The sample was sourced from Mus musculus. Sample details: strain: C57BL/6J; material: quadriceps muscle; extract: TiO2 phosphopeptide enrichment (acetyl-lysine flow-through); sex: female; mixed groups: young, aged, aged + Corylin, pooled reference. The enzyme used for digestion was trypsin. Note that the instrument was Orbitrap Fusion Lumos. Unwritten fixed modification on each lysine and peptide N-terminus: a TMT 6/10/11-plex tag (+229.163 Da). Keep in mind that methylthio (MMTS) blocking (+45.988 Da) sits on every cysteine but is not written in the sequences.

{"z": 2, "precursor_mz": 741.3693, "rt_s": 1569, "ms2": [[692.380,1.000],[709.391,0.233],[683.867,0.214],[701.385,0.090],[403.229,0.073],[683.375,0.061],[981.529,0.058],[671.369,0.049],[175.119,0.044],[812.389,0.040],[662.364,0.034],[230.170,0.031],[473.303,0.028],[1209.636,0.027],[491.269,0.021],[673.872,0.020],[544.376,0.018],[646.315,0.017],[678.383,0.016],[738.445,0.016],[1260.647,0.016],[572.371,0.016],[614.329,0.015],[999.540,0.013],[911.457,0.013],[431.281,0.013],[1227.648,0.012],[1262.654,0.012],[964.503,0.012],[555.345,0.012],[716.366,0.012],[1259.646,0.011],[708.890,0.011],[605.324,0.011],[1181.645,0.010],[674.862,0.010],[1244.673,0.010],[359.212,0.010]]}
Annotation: 175.119 (y1 +R); 403.229 (y3 +VE); 646.315 (y6 +AGD); 473.303 (b2 +SR); 572.371 (b3 +V); 812.389 (y8-H3PO4); 911.457 (y9-H3PO4); 555.345 (b3-NH3); 738.445 (b5-H3PO4); 981.529 (b8-H3PO4); 491.269 (b8-H3PO4++); 1209.636 (b10-H3PO4); 605.324 (b10-H3PO4++); 544.376 (a3); 692.380 (p-H3PO4++); 230.170 (tag ion)
Proposed peptide: SRVPS[+79.9663]AGDVER, probability 99%
PTMs: phosphorylation on S5
Formula: C55[13C]4H102N18[15N]O23P
Precursor error: +0.2 ppm
Intensity explained: 62%
Backbone bonds with an ion: 5 of 10
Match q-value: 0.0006
Protein's organism: Mus musculus
Neutral mass: 1480.724 Da